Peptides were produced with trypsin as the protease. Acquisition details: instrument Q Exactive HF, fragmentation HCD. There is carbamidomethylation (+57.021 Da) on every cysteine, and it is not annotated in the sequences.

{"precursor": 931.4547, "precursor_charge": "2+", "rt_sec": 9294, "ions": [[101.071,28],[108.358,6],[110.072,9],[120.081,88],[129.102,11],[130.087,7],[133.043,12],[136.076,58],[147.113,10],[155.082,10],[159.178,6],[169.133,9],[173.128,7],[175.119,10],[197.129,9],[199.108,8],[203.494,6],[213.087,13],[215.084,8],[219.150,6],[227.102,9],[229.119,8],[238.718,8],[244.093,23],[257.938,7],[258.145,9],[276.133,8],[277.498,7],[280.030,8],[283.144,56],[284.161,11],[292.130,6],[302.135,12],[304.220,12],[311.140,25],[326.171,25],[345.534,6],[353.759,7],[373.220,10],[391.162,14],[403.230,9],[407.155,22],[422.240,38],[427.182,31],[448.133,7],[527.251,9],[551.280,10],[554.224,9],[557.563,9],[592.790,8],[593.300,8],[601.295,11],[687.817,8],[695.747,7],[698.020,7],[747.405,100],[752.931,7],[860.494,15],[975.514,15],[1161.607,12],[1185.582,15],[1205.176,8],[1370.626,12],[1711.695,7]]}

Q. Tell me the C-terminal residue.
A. Lysine (K)

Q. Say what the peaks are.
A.
imm Q	101.071
imm F	120.081
y1-H2O	129.102
y1-NH3	130.087
imm Y	136.076
y1	147.113
internal PV-CO	169.133
internal PV	197.129
internal DI	229.119
internal QD	244.093
y2-NH3	258.145
internal FQ	276.133
a2	283.144
internal YQ	292.130
internal SVD	302.135
b2	311.140
internal DIP	326.171
internal QDF	391.162
internal YQD	407.155
y3	422.240
y4	551.280
b4	554.224
internal PVEFQ	601.295
y6	747.405
y7	860.494
y8	975.514
y10	1161.607

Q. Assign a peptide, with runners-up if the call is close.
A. FYQDFSVDIPVEFQK (prob. 0.99)

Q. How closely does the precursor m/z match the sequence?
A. The computed m/z is 931.4540; the error is therefore +0.8 ppm.

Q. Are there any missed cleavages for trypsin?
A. Count: 0.